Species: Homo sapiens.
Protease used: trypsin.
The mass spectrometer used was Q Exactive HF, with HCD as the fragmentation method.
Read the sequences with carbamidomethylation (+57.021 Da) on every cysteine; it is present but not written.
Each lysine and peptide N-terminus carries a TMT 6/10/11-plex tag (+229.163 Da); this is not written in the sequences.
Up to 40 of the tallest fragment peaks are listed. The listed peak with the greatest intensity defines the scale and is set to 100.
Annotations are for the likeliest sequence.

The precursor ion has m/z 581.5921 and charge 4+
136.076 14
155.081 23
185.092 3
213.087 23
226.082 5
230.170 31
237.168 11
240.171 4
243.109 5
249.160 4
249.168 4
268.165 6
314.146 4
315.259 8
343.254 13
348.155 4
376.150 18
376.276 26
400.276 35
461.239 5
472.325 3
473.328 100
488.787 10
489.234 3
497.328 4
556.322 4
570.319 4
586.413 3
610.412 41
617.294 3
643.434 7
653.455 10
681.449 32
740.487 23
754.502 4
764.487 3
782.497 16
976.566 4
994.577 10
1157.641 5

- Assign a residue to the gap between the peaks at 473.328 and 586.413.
  The peaks are 113.085 apart, matching leucine or isoleucine (L/I) with residue mass 113.084.

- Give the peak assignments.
  immonium Y	136.076
int GP	155.081
int PD-CO	185.092
int PD	213.087
tag ion	230.170
y2^2	237.168
int QN	243.109
int GPI	268.165
int QNA	314.146
a1	315.259
b1	343.254
int PDY	376.150
y1	376.276
b2	400.276
y2	473.328
int PDYI	489.234
b3	497.328
y3	586.413
b4	610.412
int PDYIQ	617.294
y4	643.434
a5	653.455
b5	681.449
y5	740.487
a6	754.502
b6-H2O	764.487
b6	782.497
b8-H2O	976.566
b8	994.577
b9	1157.641

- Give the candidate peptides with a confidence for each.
  IGPIATPDYIQNAPGLPK (99%)

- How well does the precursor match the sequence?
  The deviation from the calculated m/z of 581.5911 is +1.7 ppm.

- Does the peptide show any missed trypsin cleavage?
  Zero missed sites.

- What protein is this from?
  Acetyl-coenzyme A synthetase, cytoplasmic (ACSS2, Q9NR19), residues 639 to 656.

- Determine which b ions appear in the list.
  b1, b2, b3, b4, b5, b6, b8 and b9.